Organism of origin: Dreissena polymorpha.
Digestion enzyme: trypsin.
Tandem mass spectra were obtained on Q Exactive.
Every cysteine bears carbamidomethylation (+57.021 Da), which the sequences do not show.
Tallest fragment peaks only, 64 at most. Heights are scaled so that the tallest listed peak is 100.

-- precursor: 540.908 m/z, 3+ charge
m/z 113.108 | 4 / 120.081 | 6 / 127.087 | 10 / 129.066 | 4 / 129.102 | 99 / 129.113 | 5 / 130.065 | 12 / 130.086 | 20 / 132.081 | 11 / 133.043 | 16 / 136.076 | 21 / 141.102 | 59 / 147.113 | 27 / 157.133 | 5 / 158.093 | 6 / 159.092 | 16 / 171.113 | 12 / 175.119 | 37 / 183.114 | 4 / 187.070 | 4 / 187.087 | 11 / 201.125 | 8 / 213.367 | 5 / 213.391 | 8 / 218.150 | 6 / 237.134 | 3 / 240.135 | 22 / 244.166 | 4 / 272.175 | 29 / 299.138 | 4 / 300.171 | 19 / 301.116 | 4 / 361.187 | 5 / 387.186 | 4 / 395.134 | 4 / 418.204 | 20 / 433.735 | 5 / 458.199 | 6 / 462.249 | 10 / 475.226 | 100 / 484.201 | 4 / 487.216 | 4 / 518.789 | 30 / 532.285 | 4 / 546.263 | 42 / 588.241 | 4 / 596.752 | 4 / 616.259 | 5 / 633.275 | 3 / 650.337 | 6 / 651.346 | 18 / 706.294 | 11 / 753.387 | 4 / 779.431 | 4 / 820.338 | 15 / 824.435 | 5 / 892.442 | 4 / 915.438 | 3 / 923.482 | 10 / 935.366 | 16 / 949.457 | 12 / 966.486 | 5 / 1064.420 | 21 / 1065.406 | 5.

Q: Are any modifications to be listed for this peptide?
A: None.

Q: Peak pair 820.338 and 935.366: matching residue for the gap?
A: The residue matching the gap of 115.028 is aspartate (D), residue mass 115.027.

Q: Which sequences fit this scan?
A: {"LWEKEDNCAGGGER": "99%"}

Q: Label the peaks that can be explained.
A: immonium R 129.113, immonium C(cam) 133.043, y1-17 158.093, immonium W 159.092, y1 175.119, a2 272.175, b2 300.171, int GGGE 301.116, y3 361.187, int EKE 387.186, y4 418.204, y5-17 458.199, y5 475.226, int KEDN 487.216, y6 546.263, y11-17(2+) 588.241, y11(2+) 596.752, y7 706.294, y8 820.338, y9 935.366

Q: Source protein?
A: Uncharacterized protein (DPMN_018846, A0A9D4S6R4), residues 51 to 64; it is shared, with other genes numbering 1.

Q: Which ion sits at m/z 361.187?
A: The identity of the m/z 361.187 peak is y3: the last 3 residues (GER), charge 1+.

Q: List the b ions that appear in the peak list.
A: b2.

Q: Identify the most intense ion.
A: The identity of the m/z 475.226 peak is y5: the last 5 residues (GGGER), charge 1+.